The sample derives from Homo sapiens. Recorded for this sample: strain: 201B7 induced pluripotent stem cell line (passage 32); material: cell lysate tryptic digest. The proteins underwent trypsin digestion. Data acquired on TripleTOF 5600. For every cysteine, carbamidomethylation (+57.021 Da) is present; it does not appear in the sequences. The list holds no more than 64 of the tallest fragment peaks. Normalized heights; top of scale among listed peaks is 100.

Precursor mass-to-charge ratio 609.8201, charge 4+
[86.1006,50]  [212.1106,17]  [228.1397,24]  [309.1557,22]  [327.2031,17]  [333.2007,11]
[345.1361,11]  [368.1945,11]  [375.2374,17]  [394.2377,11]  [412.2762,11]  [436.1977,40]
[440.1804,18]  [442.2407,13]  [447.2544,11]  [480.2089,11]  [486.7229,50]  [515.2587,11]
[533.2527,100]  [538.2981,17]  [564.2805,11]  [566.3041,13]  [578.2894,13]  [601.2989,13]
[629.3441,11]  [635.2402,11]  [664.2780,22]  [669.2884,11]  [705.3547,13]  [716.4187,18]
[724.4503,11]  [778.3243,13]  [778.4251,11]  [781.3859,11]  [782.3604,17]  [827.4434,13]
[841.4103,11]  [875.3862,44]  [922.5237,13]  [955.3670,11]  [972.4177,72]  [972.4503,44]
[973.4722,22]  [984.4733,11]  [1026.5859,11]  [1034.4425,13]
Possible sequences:
* ADTNLGNILLNVLIPPNMPCTR, probable, 90%
Modifications: only the fixed ones
Chemical formula: C105H178N30O32S2
Monoisotopic mass: 2435.2665 Da
Cleavages seen: 6 of 21
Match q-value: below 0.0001
Species: Homo sapiens
Neutral mass: 2435.251 Da
Order not fixed by the main ion series: A1-I14, C20-R22
Explained peaks: 533.2527 [y4], 486.7229 [y8^2], 875.3862 [y7], 972.4503 [y8], 436.1977 [y3], 309.1557 [internal-PPN], 664.2780 [y5], 782.3604 [b8-NH3], 327.2031 [internal-LNV], 778.3243 [y6], 669.2884 [b7-NH3], 781.3859 [b8-H2O]